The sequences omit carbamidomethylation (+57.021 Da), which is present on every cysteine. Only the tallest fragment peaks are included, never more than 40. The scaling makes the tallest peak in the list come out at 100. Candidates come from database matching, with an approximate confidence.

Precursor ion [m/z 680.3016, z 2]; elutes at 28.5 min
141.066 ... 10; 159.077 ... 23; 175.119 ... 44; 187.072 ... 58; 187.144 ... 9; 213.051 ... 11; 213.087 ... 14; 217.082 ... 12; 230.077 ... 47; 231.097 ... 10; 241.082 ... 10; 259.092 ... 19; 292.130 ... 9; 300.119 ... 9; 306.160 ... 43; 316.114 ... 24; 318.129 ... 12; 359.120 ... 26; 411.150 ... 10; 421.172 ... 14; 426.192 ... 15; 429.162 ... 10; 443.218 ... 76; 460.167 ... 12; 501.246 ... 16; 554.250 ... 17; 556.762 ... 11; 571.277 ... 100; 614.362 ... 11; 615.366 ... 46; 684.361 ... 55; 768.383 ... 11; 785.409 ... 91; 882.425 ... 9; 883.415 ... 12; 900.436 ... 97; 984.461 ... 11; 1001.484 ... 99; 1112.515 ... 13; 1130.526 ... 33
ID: (carb)-GEETDTIQHMR (prob. 99%)
Modified residues: carbamylation on the N-terminus | Chemical formula: C53H86N18O22S | Monoisotopic mass: 1358.5885 Da | Share of listed intensity explained: 80% | Backbone bonds with an ion: 9 of 10 | From protein: Carnitine O-palmitoyltransferase 1, liver isoform (CPT1A, P50416) | Species: Homo sapiens | Residues whose order the peaks leave open: G1-E2
Peak assignments: 175.12 -> y1+; 213.09 -> ET-H2O internal; 217.08 -> TD internal; 230.08 -> b2+; 231.10 -> ET internal; 241.08 -> EE-H2O internal; 259.09 -> EE internal; 300.12 -> TDT-H2O internal; 306.16 -> y2+; 318.13 -> TDT internal; 359.12 -> b3+; 426.19 -> y3-NH3+; 443.22 -> y3+; 460.17 -> b4+; 501.25 -> y8++; 554.25 -> y4-NH3+; 556.76 -> y9-H2O++; 571.28 -> y4+; 684.36 -> y5+; 768.38 -> y6-NH3+; 785.41 -> y6+; 882.43 -> y7-H2O+; 883.42 -> y7-NH3+; 900.44 -> y7+; 984.46 -> y8-NH3+; 1001.48 -> y8+; 1112.52 -> y9-H2O+; 1130.53 -> y9+

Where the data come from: Organism(s): Homo sapiens. Sample conditions: clinical group: histologically normal; time: adult; material: CD4+ T cells; extract: basic reversed-phase peptide fractionation; method: basic reversed-phase fractionation, LTQ Orbitrap Elite; fraction: 06. Precursor fragmentation: HCD.